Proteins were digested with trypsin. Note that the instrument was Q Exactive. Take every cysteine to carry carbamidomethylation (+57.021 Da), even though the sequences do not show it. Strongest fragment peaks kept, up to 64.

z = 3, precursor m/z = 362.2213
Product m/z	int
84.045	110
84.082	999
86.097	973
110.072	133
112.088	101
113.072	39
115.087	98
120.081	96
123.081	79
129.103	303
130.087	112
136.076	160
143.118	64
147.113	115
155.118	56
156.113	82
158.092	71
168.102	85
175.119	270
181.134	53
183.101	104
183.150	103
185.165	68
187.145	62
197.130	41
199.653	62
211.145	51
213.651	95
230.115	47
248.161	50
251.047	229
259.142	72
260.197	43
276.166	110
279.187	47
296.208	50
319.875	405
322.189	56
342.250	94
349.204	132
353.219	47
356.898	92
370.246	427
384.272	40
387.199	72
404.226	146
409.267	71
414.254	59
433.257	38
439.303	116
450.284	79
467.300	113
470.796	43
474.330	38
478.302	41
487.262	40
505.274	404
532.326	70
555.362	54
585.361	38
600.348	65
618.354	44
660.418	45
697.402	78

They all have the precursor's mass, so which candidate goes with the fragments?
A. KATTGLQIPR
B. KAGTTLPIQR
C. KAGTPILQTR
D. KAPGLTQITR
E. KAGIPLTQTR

Candidate E. Series b and y, matched ions: 1 for A, 1 for B, 3 for C, 4 for D and 7 for E.

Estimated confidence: 99%
Fragment ions: 175.119 (y1 +R); 276.166 (y2 +T); 404.226 (y3 +Q); 505.274 (y4 +T); 618.354 (y5 +L); 370.246 (b4); 467.300 (b5 +P); 158.092 (y1-NH3); 259.142 (y2-NH3); 387.199 (y3-NH3); 487.262 (y4-H2O); 600.348 (y5-H2O); 697.402 (y6-H2O); 349.204 (y6-H2O++); 120.081 (b3-H2O++); 353.219 (b4-NH3); 342.250 (a4); 439.303 (a5); 84.045 (imm. Q-NH3); 84.082 (imm. K-NH3); 86.097 (imm. L/I); 112.088 (imm. R-NH3)